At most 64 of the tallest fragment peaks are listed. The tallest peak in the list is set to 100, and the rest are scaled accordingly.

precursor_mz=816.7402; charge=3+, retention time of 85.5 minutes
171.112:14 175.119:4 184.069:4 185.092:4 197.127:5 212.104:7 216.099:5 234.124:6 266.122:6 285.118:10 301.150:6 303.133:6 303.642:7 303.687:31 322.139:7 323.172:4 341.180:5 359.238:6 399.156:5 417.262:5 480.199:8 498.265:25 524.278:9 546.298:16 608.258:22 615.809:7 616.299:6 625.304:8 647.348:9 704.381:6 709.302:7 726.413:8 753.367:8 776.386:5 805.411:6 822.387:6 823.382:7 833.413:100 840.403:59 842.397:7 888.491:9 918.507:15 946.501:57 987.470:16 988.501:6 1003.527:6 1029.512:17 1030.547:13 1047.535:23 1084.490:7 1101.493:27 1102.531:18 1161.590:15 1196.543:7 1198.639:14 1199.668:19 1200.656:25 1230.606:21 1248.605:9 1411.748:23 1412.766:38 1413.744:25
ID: RFIETGEITNSVNFPNMHQTL
Probability correct: 99%
Modified residues: none; Formula: C107H166N30O34S; Mass error: +3.4 ppm; Intensity explained: 57%; From protein: D-3-phosphoglycerate dehydrogenase (IGS65_000500, A0AAX1K2S6); Precursor neutral mass: 2447.199 Da; Peptide ends: one end was not made by the enzyme; Stretches of unproven order: R1-I3, P15-M17, H18-L21
Ion assignments: 833.413 b7; 840.403 y7; 946.501 b8; 1101.493 y9; 498.265 y4; 1047.535 b9; 608.258 internal-PNMHQ; 1230.606 b11-H2O; 546.298 b4; 987.470 y8; 1161.590 b10; 918.507 a8; 647.348 b5; 1248.605 b11; 524.278 b9++; 480.199 internal-PNMH; 823.382 y7-NH3; 1084.490 y9-NH3; 615.809 b11-H2O++; 212.104 internal-PN; 709.302 internal-PNMHQT; 301.150 internal-NSV; 704.381 b6; 266.122 internal-HQ; 616.299 b11-NH3++; 822.387 y7-H2O; 417.262 b3; 216.099 internal-TN

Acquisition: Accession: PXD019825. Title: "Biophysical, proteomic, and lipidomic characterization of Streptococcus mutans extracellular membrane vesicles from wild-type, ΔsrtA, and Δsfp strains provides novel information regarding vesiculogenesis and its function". The sample derives from Streptococcus mutans serotype C. Sample conditions: material: cytoplasmic membrane; medium: Terleckyj defined medium; genotype: wild type. Proteolytic enzyme: trypsin. Tandem mass spectra were obtained on Q Exactive HF.